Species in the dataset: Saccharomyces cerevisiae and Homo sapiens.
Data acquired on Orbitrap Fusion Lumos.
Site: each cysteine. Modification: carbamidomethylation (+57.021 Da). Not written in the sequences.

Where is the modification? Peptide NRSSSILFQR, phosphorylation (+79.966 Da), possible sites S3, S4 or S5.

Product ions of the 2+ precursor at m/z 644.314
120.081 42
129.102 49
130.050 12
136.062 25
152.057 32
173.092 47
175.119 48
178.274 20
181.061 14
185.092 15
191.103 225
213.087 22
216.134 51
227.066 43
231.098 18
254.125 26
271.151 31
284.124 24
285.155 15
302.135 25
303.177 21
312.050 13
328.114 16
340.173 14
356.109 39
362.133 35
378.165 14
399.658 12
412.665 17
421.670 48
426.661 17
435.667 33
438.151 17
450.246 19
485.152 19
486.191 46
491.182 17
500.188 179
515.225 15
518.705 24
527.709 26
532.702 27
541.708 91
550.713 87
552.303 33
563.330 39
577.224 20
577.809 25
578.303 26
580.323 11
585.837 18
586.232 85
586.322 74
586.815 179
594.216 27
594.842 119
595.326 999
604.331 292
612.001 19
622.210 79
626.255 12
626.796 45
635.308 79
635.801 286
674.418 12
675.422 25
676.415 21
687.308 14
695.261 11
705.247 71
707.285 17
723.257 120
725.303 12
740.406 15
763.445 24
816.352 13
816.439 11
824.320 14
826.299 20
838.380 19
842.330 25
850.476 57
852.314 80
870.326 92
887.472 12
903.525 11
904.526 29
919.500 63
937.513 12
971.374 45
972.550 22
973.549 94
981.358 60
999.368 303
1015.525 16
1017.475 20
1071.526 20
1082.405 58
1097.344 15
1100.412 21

Checked against b(3) at 438.151 and y(7) at 850.476: S3 fits, no fit for S4. Placement on S3 fits b(3) at 438.151, y(6) at 763.445 and y(7) at 850.476; placement on S5 does not. The modification is on S3: NRS[Phospho]SSILFQR.

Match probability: 98%
Annotated peaks: imm(F) 120.08 | y(1) 175.12 | b(2)-NH3 254.13 | b(2) 271.15 | y(2) 303.18 | b(3)-H3PO4 340.17 | b(3) 438.15 | y(3) 450.25 | y(4) 563.33 | p-H3PO4++ 595.33 | p-H2O++ 635.31 | p-NH3++ 635.80 | y(5) 676.42 | b(6)-H2O 707.29 | b(6) 725.30 | b(7)-H3PO4 740.41 | y(6) 763.45 | b(7) 838.38 | y(7) 850.48 | b(8)-H3PO4 887.47 | y(8)-H3PO4 919.50 | b(9)-H3PO4 1015.53 | y(8) 1017.48